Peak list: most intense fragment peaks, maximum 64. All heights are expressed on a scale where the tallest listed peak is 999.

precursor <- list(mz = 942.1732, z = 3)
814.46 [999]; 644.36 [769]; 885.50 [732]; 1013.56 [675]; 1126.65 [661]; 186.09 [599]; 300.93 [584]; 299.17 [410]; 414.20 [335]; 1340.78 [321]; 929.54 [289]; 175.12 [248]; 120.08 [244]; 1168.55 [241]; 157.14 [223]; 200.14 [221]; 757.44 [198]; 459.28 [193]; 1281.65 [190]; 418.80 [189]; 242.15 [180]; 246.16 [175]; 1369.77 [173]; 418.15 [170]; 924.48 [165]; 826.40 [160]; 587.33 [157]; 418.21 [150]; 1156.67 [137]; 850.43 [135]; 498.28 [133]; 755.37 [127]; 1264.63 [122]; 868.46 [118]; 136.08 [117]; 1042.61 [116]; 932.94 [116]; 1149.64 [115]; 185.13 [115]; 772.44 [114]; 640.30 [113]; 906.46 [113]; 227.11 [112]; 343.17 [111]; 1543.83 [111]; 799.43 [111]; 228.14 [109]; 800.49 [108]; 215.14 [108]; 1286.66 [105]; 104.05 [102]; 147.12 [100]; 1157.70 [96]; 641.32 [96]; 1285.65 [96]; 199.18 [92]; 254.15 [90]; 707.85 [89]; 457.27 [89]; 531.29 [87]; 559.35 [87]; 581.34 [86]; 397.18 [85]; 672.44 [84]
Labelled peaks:
175.12  y1
246.16  y2
459.28  y4
587.33  y5
644.36  y6
757.44  y7
814.46  y8
885.50  y9
1013.56  y10
1126.65  y11
772.44  y15^2+
186.09  b2
299.17  b3
414.20  b4
640.30  b6
826.40  b8
1168.55  b11
1281.65  b12
397.18  b4-NH3
1264.63  b12-NH3
200.14  int. NI-CO
227.11  int. PE
228.14  int. NI
242.15  int. LQ
343.17  int. NID
418.21  int. FGNV
120.08  immonium F
Call: ANIDPESVDQVIFGNVLQAGLGQNVAR
How sure: 99%
Formula: C122H198N36O41 | Monoisotopic mass: 2823.4515 Da | Precursor error: +16.4 ppm | Matched intensity: 62% | Backbone bonds with an ion: 17 of 26 | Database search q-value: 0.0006 | Protein match: acetyl-CoA C-acetyltransferase (RAK27_11095, A0AAW9K0D9) | Position in protein: 41-67 | Species: Carnobacterium maltaromaticum | Order not shown by the fragments: A1-N2, P5-E6, S7-V8, D9-V11, F13-V16, N24-V25

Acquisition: The sample: material: bacterial cells; medium: meat simulation medium; time: exponential growth phase. The proteins underwent trypsin digestion. The instrument in this experiment was Q Exactive HF-X; ions were fragmented by HCD.